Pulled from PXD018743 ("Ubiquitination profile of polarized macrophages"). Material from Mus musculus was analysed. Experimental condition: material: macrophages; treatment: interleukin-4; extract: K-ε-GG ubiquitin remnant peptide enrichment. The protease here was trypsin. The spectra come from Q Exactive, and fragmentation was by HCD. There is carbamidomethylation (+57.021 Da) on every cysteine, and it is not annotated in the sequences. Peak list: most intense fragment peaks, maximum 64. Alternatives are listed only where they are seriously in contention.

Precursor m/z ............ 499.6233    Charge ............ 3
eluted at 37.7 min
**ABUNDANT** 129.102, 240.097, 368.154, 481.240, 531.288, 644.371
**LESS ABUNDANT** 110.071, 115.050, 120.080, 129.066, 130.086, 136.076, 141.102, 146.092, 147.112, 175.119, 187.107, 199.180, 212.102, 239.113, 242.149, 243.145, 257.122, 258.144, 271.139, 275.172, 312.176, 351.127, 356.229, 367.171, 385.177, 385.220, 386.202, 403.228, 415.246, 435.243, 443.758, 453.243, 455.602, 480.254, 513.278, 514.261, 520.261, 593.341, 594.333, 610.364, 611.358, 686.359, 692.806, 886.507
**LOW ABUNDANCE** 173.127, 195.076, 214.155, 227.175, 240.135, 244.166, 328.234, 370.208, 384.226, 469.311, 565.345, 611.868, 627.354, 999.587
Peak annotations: 147.112: y1 | 275.172: y2 | 403.228: y3 | 531.288: y4 | 644.371: y5 | 886.507: y6 | 443.758: y6++ | 999.587: y7 | 257.122: b2 | 385.177: b3 | 129.102: y1-H2O | 130.086: y1-NH3 | 258.144: y2-NH3 | 385.220: y3-H2O | 386.202: y3-NH3 | 513.278: y4-H2O | 514.261: y4-NH3 | 435.243: y6-NH3++ | 239.113: b2-H2O | 240.097: b2-NH3 | 367.171: b3-H2O | 368.154: b3-NH3 | 480.254: b4-H2O | 481.240: b4-NH3 | 593.341: b5-H2O | 199.180: int LL-CO | 214.155: int QL-CO | 227.175: int LL | 242.149: int QL | 328.234: int LK[+114.0429]-CO | 356.229: int LK[+114.0429] | 370.208: int QQL | 469.311: int LLK[+114.0429]
Suggested sequence: QQQLLK[+114.0429]LQQQK - near certain
Mass error: +0.7 ppm
Intensity explained: 67%
Backbone bonds with an ion: 9 of 10
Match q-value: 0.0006
From protein: Dual E2 ubiquitin-conjugating enzyme/E3 ubiquitin-protein ligase BIRC6 (Birc6, O88738)
Residues: 1647-1657
Stretches of unproven order: none